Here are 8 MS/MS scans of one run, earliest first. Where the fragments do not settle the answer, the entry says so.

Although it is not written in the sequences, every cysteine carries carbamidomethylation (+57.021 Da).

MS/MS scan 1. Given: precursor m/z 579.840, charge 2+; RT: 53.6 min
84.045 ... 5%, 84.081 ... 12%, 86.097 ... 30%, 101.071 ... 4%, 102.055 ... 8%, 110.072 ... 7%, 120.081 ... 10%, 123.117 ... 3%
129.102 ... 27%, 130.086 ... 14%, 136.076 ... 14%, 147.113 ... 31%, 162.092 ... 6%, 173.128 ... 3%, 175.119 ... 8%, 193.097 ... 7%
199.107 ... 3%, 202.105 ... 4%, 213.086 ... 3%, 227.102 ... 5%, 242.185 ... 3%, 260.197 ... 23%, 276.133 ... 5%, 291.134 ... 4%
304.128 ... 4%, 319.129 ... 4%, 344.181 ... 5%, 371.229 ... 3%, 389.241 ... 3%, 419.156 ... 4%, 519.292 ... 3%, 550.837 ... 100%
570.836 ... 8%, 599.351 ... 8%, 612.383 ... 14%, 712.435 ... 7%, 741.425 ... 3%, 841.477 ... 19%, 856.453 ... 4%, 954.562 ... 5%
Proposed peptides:
- KIEEQLTLGK [0.90]
Elemental formula: C51H91N13O17 | Explained intensity: 34% | Protein: Leukocyte elastase inhibitor B (Serpinb1b, Q8VHP7) | Protein positions: 245-254 | Organism: Mus musculus
Fragment annotation:
84.045 ... 5% <Imm-E-H2O>, 84.081 ... 12% <Imm-K-NH3>, 86.097 ... 30% <Imm-L/I>, 101.071 ... 4% <Imm-Q>, 102.055 ... 8% <Imm-E>, 110.072 ... 7% <unknown>, 120.081 ... 10% <unknown>, 123.117 ... 3% <unknown>
129.102 ... 27% <y1-H2O>, 130.086 ... 14% <y1-NH3>, 136.076 ... 14% <unknown>, 147.113 ... 31% <y1>, 162.092 ... 6% <unknown>, 173.128 ... 3% <unknown>, 175.119 ... 8% <unknown>, 193.097 ... 7% <unknown>
199.107 ... 3% <unknown>, 202.105 ... 4% <unknown>, 213.086 ... 3% <unknown>, 227.102 ... 5% <unknown>, 242.185 ... 3% <b2>, 260.197 ... 23% <unknown>, 276.133 ... 5% <unknown>, 291.134 ... 4% <unknown>
304.128 ... 4% <unknown>, 319.129 ... 4% <unknown>, 344.181 ... 5% <unknown>, 371.229 ... 3% <b3>, 389.241 ... 3% <unknown>, 419.156 ... 4% <unknown>, 519.292 ... 3% <unknown>, 550.837 ... 100% <unknown>
570.836 ... 8% <prec-H2O++>, 599.351 ... 8% <unknown>, 612.383 ... 14% <unknown>, 712.435 ... 7% <unknown>, 741.425 ... 3% <b6>, 841.477 ... 19% <unknown>, 856.453 ... 4% <unknown>, 954.562 ... 5% <unknown>

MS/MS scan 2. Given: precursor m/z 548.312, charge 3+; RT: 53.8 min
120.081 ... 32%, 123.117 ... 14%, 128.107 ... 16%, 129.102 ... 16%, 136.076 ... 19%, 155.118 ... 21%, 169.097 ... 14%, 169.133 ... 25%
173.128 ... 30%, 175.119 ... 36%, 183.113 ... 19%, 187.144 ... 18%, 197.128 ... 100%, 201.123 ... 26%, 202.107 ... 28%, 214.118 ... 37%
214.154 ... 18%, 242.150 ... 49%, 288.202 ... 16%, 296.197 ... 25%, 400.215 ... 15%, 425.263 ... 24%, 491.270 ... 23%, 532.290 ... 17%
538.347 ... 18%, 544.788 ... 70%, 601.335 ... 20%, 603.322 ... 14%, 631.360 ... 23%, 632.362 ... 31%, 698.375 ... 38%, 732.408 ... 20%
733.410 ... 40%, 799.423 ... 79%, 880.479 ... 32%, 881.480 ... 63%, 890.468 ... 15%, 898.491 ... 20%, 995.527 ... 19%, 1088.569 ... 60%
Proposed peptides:
- VTLQIPTSSLDANRK [0.90]
Elemental formula: C70H123N21O24 | Explained intensity: 25% | Protein: Kinesin family member 13B (Kif13b, A0A286YCV9) | Protein positions: 715-729 | Organism: Mus musculus
Fragment annotation:
120.081 ... 32% <unknown>, 123.117 ... 14% <unknown>, 128.107 ... 16% <unknown>, 129.102 ... 16% <y1-H2O>, 136.076 ... 19% <unknown>, 155.118 ... 21% <unknown>, 169.097 ... 14% <unknown>, 169.133 ... 25% <unknown>
173.128 ... 30% <a2>, 175.119 ... 36% <unknown>, 183.113 ... 19% <b2-H2O>, 187.144 ... 18% <unknown>, 197.128 ... 100% <unknown>, 201.123 ... 26% <b2>, 202.107 ... 28% <unknown>, 214.118 ... 37% <unknown>
214.154 ... 18% <unknown>, 242.150 ... 49% <unknown>, 288.202 ... 16% <unknown>, 296.197 ... 25% <b3-H2O>, 400.215 ... 15% <unknown>, 425.263 ... 24% <unknown>, 491.270 ... 23% <unknown>, 532.290 ... 17% <unknown>
538.347 ... 18% <unknown>, 544.788 ... 70% <y10++>, 601.335 ... 20% <y11++>, 603.322 ... 14% <y5>, 631.360 ... 23% <unknown>, 632.362 ... 31% <unknown>, 698.375 ... 38% <unknown>, 732.408 ... 20% <unknown>
733.410 ... 40% <unknown>, 799.423 ... 79% <unknown>, 880.479 ... 32% <unknown>, 881.480 ... 63% <unknown>, 890.468 ... 15% <y8>, 898.491 ... 20% <unknown>, 995.527 ... 19% <unknown>, 1088.569 ... 60% <y10>

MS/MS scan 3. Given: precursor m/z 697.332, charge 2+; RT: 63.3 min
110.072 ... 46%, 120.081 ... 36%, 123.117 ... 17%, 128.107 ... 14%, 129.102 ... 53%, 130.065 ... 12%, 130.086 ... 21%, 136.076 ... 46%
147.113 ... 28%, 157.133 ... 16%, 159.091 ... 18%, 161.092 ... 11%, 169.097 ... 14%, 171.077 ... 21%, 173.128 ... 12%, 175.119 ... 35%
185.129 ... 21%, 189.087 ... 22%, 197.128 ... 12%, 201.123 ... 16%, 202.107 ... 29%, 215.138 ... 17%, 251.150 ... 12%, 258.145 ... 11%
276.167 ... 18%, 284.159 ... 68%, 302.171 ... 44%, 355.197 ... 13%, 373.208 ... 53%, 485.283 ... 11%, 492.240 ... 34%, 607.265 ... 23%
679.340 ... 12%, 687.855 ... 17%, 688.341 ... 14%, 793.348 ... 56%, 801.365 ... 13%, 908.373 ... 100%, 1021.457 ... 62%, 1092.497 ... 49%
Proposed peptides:
- STLAIDWDSETR [0.99]
Elemental formula: C59H92N16O23 | Explained intensity: 62% | Protein: Ubiquitin carboxyl-terminal hydrolase 4 (Usp4, P35123) | Protein positions: 735-746 | Organism: Mus musculus
Fragment annotation:
110.072 ... 46% <unknown>, 120.081 ... 36% <unknown>, 123.117 ... 17% <unknown>, 128.107 ... 14% <unknown>, 129.102 ... 53% <unknown>, 130.065 ... 12% <unknown>, 130.086 ... 21% <unknown>, 136.076 ... 46% <unknown>
147.113 ... 28% <unknown>, 157.133 ... 16% <internal-LA-CO>, 159.091 ... 18% <Imm-W>, 161.092 ... 11% <a2>, 169.097 ... 14% <unknown>, 171.077 ... 21% <b2-H2O>, 173.128 ... 12% <unknown>, 175.119 ... 35% <y1>
185.129 ... 21% <internal-LA>, 189.087 ... 22% <b2>, 197.128 ... 12% <internal-TL-H2O>, 201.123 ... 16% <unknown>, 202.107 ... 29% <unknown>, 215.138 ... 17% <internal-TL>, 251.150 ... 12% <unknown>, 258.145 ... 11% <unknown>
276.167 ... 18% <y2>, 284.159 ... 68% <b3-H2O>, 302.171 ... 44% <b3>, 355.197 ... 13% <b4-H2O>, 373.208 ... 53% <b4>, 485.283 ... 11% <unknown>, 492.240 ... 34% <y4>, 607.265 ... 23% <y5>
679.340 ... 12% <unknown>, 687.855 ... 17% <unknown>, 688.341 ... 14% <unknown>, 793.348 ... 56% <y6>, 801.365 ... 13% <unknown>, 908.373 ... 100% <y7>, 1021.457 ... 62% <y8>, 1092.497 ... 49% <y9>

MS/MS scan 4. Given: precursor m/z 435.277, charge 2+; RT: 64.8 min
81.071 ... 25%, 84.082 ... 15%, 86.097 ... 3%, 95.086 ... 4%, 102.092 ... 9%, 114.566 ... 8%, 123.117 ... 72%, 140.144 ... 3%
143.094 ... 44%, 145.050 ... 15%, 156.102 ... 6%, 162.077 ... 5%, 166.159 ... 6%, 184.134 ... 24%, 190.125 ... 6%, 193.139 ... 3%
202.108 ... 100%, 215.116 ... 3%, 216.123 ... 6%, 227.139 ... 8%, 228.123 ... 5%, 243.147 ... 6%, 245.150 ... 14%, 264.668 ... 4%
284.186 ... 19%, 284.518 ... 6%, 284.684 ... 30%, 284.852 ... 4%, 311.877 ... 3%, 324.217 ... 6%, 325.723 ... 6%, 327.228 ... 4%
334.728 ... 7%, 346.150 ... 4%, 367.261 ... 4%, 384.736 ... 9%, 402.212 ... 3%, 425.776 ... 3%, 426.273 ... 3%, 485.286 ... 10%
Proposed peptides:
- KGRPKQR [0.80]
Fragment annotation:
81.071 ... 25% <unknown>, 84.082 ... 15% <Imm-K-NH3>, 86.097 ... 3% <unknown>, 95.086 ... 4% <unknown>, 102.092 ... 9% <unknown>, 114.566 ... 8% <unknown>, 123.117 ... 72% <unknown>, 140.144 ... 3% <unknown>
143.094 ... 44% <unknown>, 145.050 ... 15% <unknown>, 156.102 ... 6% <unknown>, 162.077 ... 5% <unknown>, 166.159 ... 6% <unknown>, 184.134 ... 24% <unknown>, 190.125 ... 6% <unknown>, 193.139 ... 3% <unknown>
202.108 ... 100% <unknown>, 215.116 ... 3% <unknown>, 216.123 ... 6% <unknown>, 227.139 ... 8% <unknown>, 228.123 ... 5% <unknown>, 243.147 ... 6% <unknown>, 245.150 ... 14% <unknown>, 264.668 ... 4% <y4++>
284.186 ... 19% <b5++>, 284.518 ... 6% <unknown>, 284.684 ... 30% <unknown>, 284.852 ... 4% <unknown>, 311.877 ... 3% <unknown>, 324.217 ... 6% <b3-H2O>, 325.723 ... 6% <unknown>, 327.228 ... 4% <unknown>
334.728 ... 7% <unknown>, 346.150 ... 4% <unknown>, 367.261 ... 4% <unknown>, 384.736 ... 9% <unknown>, 402.212 ... 3% <unknown>, 425.776 ... 3% <unknown>, 426.273 ... 3% <prec-H2O++>, 485.286 ... 10% <unknown>

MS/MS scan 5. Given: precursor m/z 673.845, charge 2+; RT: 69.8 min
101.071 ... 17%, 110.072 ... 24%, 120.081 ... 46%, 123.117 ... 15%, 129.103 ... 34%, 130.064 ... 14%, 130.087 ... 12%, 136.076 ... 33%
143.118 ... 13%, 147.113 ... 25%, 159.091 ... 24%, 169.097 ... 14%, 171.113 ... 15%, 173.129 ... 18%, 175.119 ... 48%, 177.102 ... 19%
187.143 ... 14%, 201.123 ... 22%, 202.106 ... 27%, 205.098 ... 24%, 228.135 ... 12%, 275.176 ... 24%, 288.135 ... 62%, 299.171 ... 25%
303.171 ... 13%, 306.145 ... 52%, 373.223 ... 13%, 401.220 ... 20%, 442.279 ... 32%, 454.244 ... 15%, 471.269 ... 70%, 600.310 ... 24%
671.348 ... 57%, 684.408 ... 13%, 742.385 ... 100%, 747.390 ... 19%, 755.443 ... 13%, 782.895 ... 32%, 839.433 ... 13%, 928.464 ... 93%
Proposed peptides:
- GFTLWAAEPGAAR [0.99]
Elemental formula: C62H91N17O17 | Explained intensity: 58% | Protein: Alpha-1-syntrophin (Snta1, Q61234) | Protein positions: 428-440 | Organism: Mus musculus
Fragment annotation:
101.071 ... 17% <unknown>, 110.072 ... 24% <unknown>, 120.081 ... 46% <Imm-F>, 123.117 ... 15% <unknown>, 129.103 ... 34% <unknown>, 130.064 ... 14% <unknown>, 130.087 ... 12% <unknown>, 136.076 ... 33% <unknown>
143.118 ... 13% <unknown>, 147.113 ... 25% <unknown>, 159.091 ... 24% <Imm-W>, 169.097 ... 14% <unknown>, 171.113 ... 15% <unknown>, 173.129 ... 18% <unknown>, 175.119 ... 48% <y1>, 177.102 ... 19% <a2>
187.143 ... 14% <unknown>, 201.123 ... 22% <unknown>, 202.106 ... 27% <unknown>, 205.098 ... 24% <b2>, 228.135 ... 12% <unknown>, 275.176 ... 24% <unknown>, 288.135 ... 62% <b3-H2O>, 299.171 ... 25% <unknown>
303.171 ... 13% <unknown>, 306.145 ... 52% <b3>, 373.223 ... 13% <unknown>, 401.220 ... 20% <b4-H2O>, 442.279 ... 32% <unknown>, 454.244 ... 15% <y5-NH3>, 471.269 ... 70% <y5>, 600.310 ... 24% <y6>
671.348 ... 57% <y7>, 684.408 ... 13% <unknown>, 742.385 ... 100% <y8>, 747.390 ... 19% <b7>, 755.443 ... 13% <unknown>, 782.895 ... 32% <unknown>, 839.433 ... 13% <unknown>, 928.464 ... 93% <y9>

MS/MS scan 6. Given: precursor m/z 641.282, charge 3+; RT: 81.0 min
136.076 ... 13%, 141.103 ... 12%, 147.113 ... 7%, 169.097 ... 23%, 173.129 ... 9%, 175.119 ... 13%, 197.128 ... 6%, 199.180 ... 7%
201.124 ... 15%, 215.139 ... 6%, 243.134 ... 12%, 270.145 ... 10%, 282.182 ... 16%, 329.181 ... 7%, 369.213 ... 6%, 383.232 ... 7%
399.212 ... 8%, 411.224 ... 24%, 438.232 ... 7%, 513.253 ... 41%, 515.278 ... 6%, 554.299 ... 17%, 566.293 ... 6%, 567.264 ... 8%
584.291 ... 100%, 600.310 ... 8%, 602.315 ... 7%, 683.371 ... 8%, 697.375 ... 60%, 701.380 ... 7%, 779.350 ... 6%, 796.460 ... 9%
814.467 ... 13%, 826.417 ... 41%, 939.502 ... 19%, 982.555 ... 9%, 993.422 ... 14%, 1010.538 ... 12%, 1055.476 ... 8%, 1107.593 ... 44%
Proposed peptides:
- DRSQLYDDLMDEFM[Oxidation]K [0.30]
- DRSQLYDDLM[Oxidation]DEFMK [0.25]
Fragment annotation (best match):
136.076 ... 13% <Imm-Y>, 141.103 ... 12% <unknown>, 147.113 ... 7% <y1>, 169.097 ... 23% <unknown>, 173.129 ... 9% <unknown>, 175.119 ... 13% <unknown>, 197.128 ... 6% <unknown>, 199.180 ... 7% <unknown>
201.124 ... 15% <unknown>, 215.139 ... 6% <unknown>, 243.134 ... 12% <unknown>, 270.145 ... 10% <unknown>, 282.182 ... 16% <unknown>, 329.181 ... 7% <unknown>, 369.213 ... 6% <unknown>, 383.232 ... 7% <unknown>
399.212 ... 8% <unknown>, 411.224 ... 24% <unknown>, 438.232 ... 7% <unknown>, 513.253 ... 41% <unknown>, 515.278 ... 6% <unknown>, 554.299 ... 17% <unknown>, 566.293 ... 6% <unknown>, 567.264 ... 8% <unknown>
584.291 ... 100% <unknown>, 600.310 ... 8% <b5>, 602.315 ... 7% <unknown>, 683.371 ... 8% <unknown>, 697.375 ... 60% <unknown>, 701.380 ... 7% <unknown>, 779.350 ... 6% <unknown>, 796.460 ... 9% <unknown>
814.467 ... 13% <unknown>, 826.417 ... 41% <unknown>, 939.502 ... 19% <unknown>, 982.555 ... 9% <unknown>, 993.422 ... 14% <b8>, 1010.538 ... 12% <unknown>, 1055.476 ... 8% <unknown>, 1107.593 ... 44% <unknown>

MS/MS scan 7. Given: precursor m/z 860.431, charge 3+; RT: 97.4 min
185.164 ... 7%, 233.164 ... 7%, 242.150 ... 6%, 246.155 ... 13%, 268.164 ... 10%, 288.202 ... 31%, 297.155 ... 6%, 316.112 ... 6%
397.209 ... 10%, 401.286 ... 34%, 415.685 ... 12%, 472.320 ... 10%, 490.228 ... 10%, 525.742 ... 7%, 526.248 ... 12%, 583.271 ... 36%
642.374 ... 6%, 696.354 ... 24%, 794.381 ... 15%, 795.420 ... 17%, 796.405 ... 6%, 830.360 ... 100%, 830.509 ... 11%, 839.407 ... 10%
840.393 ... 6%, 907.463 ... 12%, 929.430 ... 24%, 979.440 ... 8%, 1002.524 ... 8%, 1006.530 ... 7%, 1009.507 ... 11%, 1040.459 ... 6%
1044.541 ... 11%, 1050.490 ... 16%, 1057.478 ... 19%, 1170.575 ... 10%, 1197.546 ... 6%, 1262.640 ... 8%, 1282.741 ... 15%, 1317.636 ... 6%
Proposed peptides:
- VLPAQATEYAFAFIQVPQDEDAR [0.90]
Elemental formula: C117H175N29O37 | Explained intensity: 41% | Protein: Staphylococcal nuclease domain-containing protein 1 (Snd1, Q78PY7) | Protein positions: 788-810 | Organism: Mus musculus
Fragment annotation:
185.164 ... 7% <a2>, 233.164 ... 7% <unknown>, 242.150 ... 6% <unknown>, 246.155 ... 13% <y2>, 268.164 ... 10% <unknown>, 288.202 ... 31% <unknown>, 297.155 ... 6% <internal-PAQ>, 316.112 ... 6% <internal-EDA>
397.209 ... 10% <unknown>, 401.286 ... 34% <unknown>, 415.685 ... 12% <y7++>, 472.320 ... 10% <unknown>, 490.228 ... 10% <y4>, 525.742 ... 7% <unknown>, 526.248 ... 12% <unknown>, 583.271 ... 36% <unknown>
642.374 ... 6% <unknown>, 696.354 ... 24% <unknown>, 794.381 ... 15% <unknown>, 795.420 ... 17% <unknown>, 796.405 ... 6% <unknown>, 830.360 ... 100% <y7>, 830.509 ... 11% <unknown>, 839.407 ... 10% <unknown>
840.393 ... 6% <unknown>, 907.463 ... 12% <unknown>, 929.430 ... 24% <y8>, 979.440 ... 8% <unknown>, 1002.524 ... 8% <unknown>, 1006.530 ... 7% <unknown>, 1009.507 ... 11% <unknown>, 1040.459 ... 6% <y9-NH3>
1044.541 ... 11% <b10>, 1050.490 ... 16% <unknown>, 1057.478 ... 19% <y9>, 1170.575 ... 10% <y10>, 1197.546 ... 6% <unknown>, 1262.640 ... 8% <b12>, 1282.741 ... 15% <unknown>, 1317.636 ... 6% <y11>

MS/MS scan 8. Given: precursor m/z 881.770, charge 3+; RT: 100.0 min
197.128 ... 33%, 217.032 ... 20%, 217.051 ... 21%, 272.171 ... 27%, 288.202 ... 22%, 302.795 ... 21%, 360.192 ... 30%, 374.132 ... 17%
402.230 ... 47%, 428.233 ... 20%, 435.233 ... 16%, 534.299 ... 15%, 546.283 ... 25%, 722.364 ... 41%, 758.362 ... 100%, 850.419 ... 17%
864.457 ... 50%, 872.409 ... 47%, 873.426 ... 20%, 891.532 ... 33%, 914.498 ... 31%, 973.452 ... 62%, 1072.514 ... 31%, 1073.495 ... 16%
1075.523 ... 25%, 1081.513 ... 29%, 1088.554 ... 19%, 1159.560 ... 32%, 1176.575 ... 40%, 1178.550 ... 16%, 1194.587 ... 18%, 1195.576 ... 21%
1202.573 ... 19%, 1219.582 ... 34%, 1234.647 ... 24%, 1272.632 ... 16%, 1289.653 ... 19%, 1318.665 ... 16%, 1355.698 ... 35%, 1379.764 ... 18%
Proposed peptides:
- FFKPAMPFDLMVFVTNPDGSPASK [0.90]
Elemental formula: C124H183N27O33S2 | Explained intensity: 45% | Protein: Complement C3 (C3, P01027) | Protein positions: 364-387 | Organism: Mus musculus
Fragment annotation:
197.128 ... 33% <unknown>, 217.032 ... 20% <unknown>, 217.051 ... 21% <unknown>, 272.171 ... 27% <unknown>, 288.202 ... 22% <unknown>, 302.795 ... 21% <unknown>, 360.192 ... 30% <unknown>, 374.132 ... 17% <unknown>
402.230 ... 47% <y4>, 428.233 ... 20% <unknown>, 435.233 ... 16% <unknown>, 534.299 ... 15% <unknown>, 546.283 ... 25% <y6>, 722.364 ... 41% <b6>, 758.362 ... 100% <y8>, 850.419 ... 17% <unknown>
864.457 ... 50% <unknown>, 872.409 ... 47% <y9>, 873.426 ... 20% <unknown>, 891.532 ... 33% <unknown>, 914.498 ... 31% <unknown>, 973.452 ... 62% <y10>, 1072.514 ... 31% <y11>, 1073.495 ... 16% <unknown>
1075.523 ... 25% <unknown>, 1081.513 ... 29% <b9>, 1088.554 ... 19% <unknown>, 1159.560 ... 32% <unknown>, 1176.575 ... 40% <b10-H2O>, 1178.550 ... 16% <unknown>, 1194.587 ... 18% <b10>, 1195.576 ... 21% <unknown>
1202.573 ... 19% <y12-NH3>, 1219.582 ... 34% <y12>, 1234.647 ... 24% <unknown>, 1272.632 ... 16% <unknown>, 1289.653 ... 19% <unknown>, 1318.665 ... 16% <y13>, 1355.698 ... 35% <unknown>, 1379.764 ... 18% <unknown>

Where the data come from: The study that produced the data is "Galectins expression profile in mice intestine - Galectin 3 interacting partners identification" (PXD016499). The sample is from Mus musculus. Peptides were produced with trypsin as the protease. Peptide fragmentation: HCD.